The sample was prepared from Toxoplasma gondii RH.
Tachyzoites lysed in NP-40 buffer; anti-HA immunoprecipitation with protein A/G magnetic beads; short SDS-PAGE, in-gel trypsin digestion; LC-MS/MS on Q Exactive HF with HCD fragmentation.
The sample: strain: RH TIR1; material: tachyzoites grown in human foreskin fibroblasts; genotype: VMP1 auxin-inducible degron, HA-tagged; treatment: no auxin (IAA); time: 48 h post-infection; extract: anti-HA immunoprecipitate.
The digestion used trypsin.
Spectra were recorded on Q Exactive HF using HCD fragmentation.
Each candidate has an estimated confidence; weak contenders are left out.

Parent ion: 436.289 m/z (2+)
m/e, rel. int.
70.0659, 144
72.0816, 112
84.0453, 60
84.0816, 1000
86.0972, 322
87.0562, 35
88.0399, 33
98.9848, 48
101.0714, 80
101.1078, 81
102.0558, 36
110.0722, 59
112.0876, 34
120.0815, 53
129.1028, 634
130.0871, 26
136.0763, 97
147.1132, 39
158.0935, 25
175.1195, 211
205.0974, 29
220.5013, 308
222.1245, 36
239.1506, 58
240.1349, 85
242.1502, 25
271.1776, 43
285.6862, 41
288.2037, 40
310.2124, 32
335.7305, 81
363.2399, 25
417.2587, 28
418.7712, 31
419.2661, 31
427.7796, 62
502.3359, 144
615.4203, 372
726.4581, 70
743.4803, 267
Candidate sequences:
1) KQLTLLR	99%
Modified residues: none; Chemical formula: C39H74N12O10; Share of listed intensity explained: 60%; Bonds covered: 5 of 6; Neutral mass: 870.563 Da
What each peak is: y1 at 175.1195 | y2 at 288.2037 | y4 at 502.3359 | y5 at 615.4203 | y6 at 743.4803 | y1-NH3 at 158.0935 | y2-NH3 at 271.1776 | y6-NH3 at 726.4581 | y6-H2O 2+ at 363.2399 | b2-H2O at 239.1506 | b2-NH3 at 240.1349 | a1 at 101.1078 | prec-NH3 2+ at 427.7796 | immonium Q-NH3 at 84.0453 | immonium K-NH3 at 84.0816 | immonium L/I at 86.0972 | immonium Q at 101.0714 | immonium R-NH3 at 112.0876